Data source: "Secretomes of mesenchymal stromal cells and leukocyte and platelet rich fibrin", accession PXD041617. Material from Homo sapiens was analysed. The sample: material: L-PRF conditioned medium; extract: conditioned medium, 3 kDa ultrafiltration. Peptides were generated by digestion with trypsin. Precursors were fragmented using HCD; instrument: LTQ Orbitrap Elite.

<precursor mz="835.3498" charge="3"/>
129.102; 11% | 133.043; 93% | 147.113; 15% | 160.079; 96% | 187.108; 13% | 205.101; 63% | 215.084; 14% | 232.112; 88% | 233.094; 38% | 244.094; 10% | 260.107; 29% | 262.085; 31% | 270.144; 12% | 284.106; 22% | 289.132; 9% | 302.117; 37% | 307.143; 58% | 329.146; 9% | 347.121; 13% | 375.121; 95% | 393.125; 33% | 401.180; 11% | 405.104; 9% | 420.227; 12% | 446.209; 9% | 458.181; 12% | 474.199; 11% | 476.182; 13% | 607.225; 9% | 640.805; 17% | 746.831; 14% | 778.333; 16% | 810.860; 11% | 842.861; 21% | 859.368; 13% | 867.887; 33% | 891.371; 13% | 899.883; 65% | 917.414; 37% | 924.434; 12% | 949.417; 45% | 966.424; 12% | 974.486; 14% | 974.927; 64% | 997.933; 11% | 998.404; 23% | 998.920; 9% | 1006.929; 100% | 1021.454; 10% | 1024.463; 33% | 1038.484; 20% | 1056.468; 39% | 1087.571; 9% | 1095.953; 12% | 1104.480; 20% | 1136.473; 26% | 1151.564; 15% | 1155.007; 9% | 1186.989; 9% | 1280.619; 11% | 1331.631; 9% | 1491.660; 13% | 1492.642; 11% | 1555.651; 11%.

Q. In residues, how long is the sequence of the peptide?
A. Peptide length = 20 residues.

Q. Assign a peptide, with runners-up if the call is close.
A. MTC(cam)VDVNEC(cam)DELNNRM(ox)SLC(cam)K
Confidence: 99%

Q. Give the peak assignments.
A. 129.10: y1-H2O+, 133.04: immonium C(cam), 147.11: y1+, 205.10: a2+, 215.08: b2-H2O+, 232.11: int C(cam)V-CO, 233.09: b2+, 244.09: int NE, 260.11: int C(cam)V, 262.09: int TC(cam), 289.13: y2-H2O+, 307.14: y2+, 329.15: int DVN, 375.12: b3-H2O+, 393.13: b3+, 405.10: int EC(cam)D, 420.23: y3+, 474.20: int C(cam)VDV, 476.18: int TC(cam)VD, 607.23: b5+, 640.81: y10++, 778.33: y12++, 810.86: y13-CH4SO++, 842.86: y13++, 891.37: y14-NH3++, 899.88: y14++, 917.41: y15-CH4SO++, 924.43: y7+, 949.42: y15++, 974.49: y8-CH4SO+, 974.93: y16-CH4SO++, 997.93: y16-H2O++, 998.40: y16-NH3++, 1006.93: y16++, 1021.45: y8-NH3+, 1024.46: y17-CH4SO++, 1038.48: y8+, 1056.47: y17++, 1087.57: y9-CH4SO+, 1104.48: y18-CH4SO++, 1136.47: y18++, 1151.56: y9+, 1186.99: y19++, 1280.62: y10+, 1331.63: y11-CH4SO+, 1491.66: y12-CH4SO+, 1555.65: y12+

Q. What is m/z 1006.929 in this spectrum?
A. Peak at m/z 1006.929, assigned y16++: the last 16 residues (DVNECDELNNRMSLCK), charge 2+.

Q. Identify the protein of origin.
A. Latent-transforming growth factor beta-binding protein 1 (LTBP1, Q14766), residues 1658 to 1677.

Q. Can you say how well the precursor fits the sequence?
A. Calculated m/z: 835.3496; error: +0.2 ppm.